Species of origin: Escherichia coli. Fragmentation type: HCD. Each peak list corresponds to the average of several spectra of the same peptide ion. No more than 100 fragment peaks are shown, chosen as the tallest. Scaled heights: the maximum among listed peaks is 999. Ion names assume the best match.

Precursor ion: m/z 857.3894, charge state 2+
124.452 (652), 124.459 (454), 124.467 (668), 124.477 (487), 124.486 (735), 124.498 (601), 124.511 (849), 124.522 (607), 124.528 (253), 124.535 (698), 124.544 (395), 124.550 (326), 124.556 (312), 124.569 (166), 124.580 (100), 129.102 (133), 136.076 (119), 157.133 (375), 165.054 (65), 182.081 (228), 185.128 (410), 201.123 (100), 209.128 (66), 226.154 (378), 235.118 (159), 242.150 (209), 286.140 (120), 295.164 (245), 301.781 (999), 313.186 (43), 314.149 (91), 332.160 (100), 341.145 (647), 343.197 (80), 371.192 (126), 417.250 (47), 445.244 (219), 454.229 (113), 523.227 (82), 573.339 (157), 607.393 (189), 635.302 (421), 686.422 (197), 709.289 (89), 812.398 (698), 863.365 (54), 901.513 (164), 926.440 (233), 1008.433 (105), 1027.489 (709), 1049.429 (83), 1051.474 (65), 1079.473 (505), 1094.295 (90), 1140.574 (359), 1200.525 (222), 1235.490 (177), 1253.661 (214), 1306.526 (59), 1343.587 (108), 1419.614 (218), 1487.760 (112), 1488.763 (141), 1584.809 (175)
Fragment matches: 1079.473 -> b12 | 635.302 -> y6 | 185.128 -> b2 | 157.133 -> a2 | 295.164 -> y2 | 182.081 -> y1 | 1419.614 -> b16 | 242.150 -> b3 | 371.192 -> b4 | 136.076 -> imm(Y) | 1343.587 -> y14 | 1008.433 -> b11 | 343.197 -> a4 | 1051.474 -> a12
Top candidate: LAGEGEAGEHGAPAGDLY (confidence 90%)
Modifications: none
Theoretical neutral mass: 1712.7642 Da
Matched intensity: 18%
Bond coverage: 7 of 17